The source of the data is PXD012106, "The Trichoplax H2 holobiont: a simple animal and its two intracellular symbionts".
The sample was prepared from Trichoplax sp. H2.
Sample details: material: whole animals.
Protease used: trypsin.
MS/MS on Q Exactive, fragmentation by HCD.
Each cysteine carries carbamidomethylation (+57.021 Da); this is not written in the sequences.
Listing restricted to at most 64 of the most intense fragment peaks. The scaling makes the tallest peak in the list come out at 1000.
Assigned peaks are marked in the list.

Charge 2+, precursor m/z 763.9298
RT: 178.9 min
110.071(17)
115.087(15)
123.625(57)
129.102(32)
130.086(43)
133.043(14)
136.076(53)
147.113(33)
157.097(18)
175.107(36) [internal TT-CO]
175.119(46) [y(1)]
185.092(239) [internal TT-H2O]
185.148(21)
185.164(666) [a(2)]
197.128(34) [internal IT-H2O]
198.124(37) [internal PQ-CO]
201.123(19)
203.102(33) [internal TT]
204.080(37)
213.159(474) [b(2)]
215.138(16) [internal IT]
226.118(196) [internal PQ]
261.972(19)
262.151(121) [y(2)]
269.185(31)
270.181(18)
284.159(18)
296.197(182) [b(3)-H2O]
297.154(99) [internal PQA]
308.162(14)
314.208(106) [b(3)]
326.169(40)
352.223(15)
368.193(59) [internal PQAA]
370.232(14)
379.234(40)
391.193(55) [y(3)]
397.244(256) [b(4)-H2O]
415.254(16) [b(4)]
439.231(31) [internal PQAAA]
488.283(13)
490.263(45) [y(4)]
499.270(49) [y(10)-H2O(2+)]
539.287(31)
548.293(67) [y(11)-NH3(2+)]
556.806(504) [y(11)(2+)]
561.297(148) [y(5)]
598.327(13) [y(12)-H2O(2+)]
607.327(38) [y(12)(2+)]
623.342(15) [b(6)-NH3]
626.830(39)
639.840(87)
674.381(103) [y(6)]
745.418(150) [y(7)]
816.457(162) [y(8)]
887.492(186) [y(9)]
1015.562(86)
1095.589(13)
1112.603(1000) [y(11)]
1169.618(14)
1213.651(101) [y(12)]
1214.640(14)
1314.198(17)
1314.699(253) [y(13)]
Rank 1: VITTPQAAAIAVESR (firm)
Precursor mass error: -0.9 ppm
Bonds covered: 12 of 14
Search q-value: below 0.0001
Source protein: 2-amino-3-ketobutyrate coenzyme A ligase, mitochondrial (TRIADDRAFT_19375, B3RKQ9)
Location: 16-30
Neutral mass: 1525.845 Da
Stretches of unproven order: V1-I2, P5-Q6